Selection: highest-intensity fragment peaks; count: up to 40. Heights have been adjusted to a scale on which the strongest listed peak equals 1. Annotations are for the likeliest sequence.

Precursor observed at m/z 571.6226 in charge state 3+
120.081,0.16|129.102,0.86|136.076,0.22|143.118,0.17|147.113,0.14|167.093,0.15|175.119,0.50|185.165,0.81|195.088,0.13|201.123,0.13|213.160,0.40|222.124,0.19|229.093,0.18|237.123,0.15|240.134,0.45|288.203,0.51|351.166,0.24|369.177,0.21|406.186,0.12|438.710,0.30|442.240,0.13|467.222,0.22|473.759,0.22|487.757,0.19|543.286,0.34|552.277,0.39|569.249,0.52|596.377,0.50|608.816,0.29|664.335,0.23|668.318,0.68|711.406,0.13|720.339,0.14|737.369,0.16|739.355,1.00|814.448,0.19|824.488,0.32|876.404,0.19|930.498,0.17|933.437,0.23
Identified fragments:
ion	m/z
y6	739.355
y5	668.318
y4	569.249
y1	175.119
b2	240.134
y10(2+)	552.277
y7(2+)	438.710
y11(2+)	608.816
b3-H2O	351.166
y12-NH3(2+)	664.335
y8	933.437
immonium Y	136.076
y8(2+)	467.222
b3	369.177
b2-H2O	222.124
b9(2+)	487.757
y13(2+)	737.369
int. GH-CO	167.093
int. GH	195.088
y3	406.186
Peptide matches:
* [Gln->pyro-Glu]-QKEQLGLGHAVYC[Carbamidomethyl]AR: 99%
PTMs: cyclisation to pyroglutamate on the N-terminus and carbamidomethylation on C13; Monoisotopic mass: 1711.8464 Da; Error: -0.3 ppm; Cleavages seen: 11 of 14; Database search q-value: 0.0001

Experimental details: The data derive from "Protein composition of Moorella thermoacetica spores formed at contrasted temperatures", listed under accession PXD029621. The sample was prepared from Moorella thermoacetica ATCC 39073. Recorded for this sample: strain: ATCC 39073; material: spores; treatment: sporulation at 55 °C; medium: meat liver agar; extract: total spore protein extract. Enzymatic digestion was performed using trypsin. Data were collected with HCD fragmentation on Exactive Plus.